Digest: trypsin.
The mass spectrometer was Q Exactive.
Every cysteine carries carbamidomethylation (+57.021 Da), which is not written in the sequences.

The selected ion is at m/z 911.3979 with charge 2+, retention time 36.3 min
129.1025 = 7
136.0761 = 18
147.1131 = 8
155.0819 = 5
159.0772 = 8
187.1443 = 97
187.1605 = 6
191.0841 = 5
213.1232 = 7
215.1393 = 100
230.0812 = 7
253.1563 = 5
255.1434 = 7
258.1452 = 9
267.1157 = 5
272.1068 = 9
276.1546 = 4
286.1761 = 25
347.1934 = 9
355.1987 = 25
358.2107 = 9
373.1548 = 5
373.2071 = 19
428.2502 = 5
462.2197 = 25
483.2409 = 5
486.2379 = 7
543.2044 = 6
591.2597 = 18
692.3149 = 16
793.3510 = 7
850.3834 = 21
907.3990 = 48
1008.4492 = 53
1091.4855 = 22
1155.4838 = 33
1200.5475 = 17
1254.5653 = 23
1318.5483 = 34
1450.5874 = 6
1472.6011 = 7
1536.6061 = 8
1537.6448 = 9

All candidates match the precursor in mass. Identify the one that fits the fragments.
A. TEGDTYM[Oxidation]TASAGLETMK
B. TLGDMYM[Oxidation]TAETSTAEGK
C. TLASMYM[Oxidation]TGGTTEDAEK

C. A count of matched b and y ions gives 1 for A, 2 for B and 16 for C.

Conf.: 0.99
Matched peaks: y(1)-H2O at 129.1025 | imm. Y at 136.0761 | y(1) at 147.1131 | internal-AS at 159.0772 | a(2) at 187.1443 | b(2) at 215.1393 | y(2)-H2O at 258.1452 | y(2) at 276.1546 | b(3) at 286.1761 | y(3) at 347.1934 | b(4)-H2O at 355.1987 | b(4) at 373.2071 | y(4) at 462.2197 | b(5)-H2O at 486.2379 | y(5) at 591.2597 | y(6) at 692.3149 | y(7) at 793.3510 | y(8) at 850.3834 | y(9) at 907.3990 | y(10) at 1008.4492 | y(11)-CH4SO at 1091.4855 | y(11) at 1155.4838 | y(12) at 1318.5483 | y(14) at 1536.6061